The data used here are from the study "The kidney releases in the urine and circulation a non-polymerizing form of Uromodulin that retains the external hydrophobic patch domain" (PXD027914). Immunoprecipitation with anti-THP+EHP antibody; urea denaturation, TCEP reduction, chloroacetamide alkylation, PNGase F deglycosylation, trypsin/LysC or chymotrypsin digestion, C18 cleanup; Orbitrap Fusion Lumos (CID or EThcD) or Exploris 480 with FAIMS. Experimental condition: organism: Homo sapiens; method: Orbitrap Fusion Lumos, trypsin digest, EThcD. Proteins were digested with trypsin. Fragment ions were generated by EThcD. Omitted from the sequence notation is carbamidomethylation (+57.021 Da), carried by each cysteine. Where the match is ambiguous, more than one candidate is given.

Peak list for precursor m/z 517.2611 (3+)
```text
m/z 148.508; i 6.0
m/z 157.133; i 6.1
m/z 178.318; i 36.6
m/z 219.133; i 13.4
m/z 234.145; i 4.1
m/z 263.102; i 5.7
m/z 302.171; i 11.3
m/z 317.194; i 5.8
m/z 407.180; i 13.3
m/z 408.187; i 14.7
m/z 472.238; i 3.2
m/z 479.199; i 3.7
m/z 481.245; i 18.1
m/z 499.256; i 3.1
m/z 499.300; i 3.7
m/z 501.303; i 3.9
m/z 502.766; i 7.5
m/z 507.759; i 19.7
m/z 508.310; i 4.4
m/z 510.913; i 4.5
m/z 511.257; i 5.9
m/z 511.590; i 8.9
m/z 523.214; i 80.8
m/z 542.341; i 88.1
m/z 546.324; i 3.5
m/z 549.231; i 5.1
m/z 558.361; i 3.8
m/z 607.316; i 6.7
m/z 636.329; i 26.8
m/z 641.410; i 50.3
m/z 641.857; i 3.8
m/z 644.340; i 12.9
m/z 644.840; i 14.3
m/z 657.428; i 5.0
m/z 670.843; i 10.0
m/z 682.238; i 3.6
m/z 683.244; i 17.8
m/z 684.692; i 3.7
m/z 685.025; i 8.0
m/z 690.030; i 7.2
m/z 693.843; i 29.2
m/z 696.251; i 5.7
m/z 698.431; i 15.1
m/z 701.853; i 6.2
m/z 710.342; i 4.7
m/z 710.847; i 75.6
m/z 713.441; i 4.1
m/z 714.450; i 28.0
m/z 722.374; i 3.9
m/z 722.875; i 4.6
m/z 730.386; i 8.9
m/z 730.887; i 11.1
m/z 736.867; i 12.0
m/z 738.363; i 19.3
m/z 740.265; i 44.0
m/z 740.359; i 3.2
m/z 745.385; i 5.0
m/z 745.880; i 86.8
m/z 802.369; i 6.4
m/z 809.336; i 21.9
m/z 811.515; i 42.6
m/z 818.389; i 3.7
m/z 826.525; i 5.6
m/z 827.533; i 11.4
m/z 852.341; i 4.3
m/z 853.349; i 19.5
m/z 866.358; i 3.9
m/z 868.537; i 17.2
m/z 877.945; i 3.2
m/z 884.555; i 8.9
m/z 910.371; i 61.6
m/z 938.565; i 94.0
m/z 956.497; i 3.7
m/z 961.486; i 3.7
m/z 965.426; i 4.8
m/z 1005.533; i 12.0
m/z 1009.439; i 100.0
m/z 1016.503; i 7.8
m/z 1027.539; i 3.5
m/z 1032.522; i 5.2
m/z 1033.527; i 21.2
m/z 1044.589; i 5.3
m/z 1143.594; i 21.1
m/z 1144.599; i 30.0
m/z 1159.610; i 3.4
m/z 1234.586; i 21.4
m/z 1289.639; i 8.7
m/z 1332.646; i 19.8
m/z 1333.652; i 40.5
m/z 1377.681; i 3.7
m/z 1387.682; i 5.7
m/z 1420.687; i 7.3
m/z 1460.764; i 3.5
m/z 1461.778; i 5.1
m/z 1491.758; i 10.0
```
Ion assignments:
z2+H: 219.133
y2: 234.145
b2: 263.102
z3: 317.194
c3-H: 407.180
c3: 408.187
prec-H2O+++: 511.257
prec-NH3+++: 511.590
c4: 523.214
z5: 542.341
y5: 558.361
z12++: 636.329
z6: 641.410
y12++: 644.340
y12++ iso1: 644.840
y6: 657.428
c5-H: 682.238
c5: 683.244
z13++: 693.843
z7: 698.431
y13++: 701.853
c13++: 710.847
y7: 714.450
c6: 740.265
z8: 811.515
y8: 827.533
c7-H: 852.341
c7: 853.349
z9: 868.537
y9: 884.555
c8: 910.371
c9: 1009.439
y10: 1044.589
z11: 1143.594
z11+H: 1144.599
y11: 1159.610
c11: 1234.586
c12-H: 1332.646
c12: 1333.652
z13+H: 1387.682
c13: 1420.687
Proposed sequence: FDQDCGIGVKPVSK, probability 99%
Mods: only the fixed ones
Formula: C67H108N18O22S
Mass error: +0.5 ppm
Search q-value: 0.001
Neutral mass: 1548.761 Da
Order not shown by the fragments: K10-P11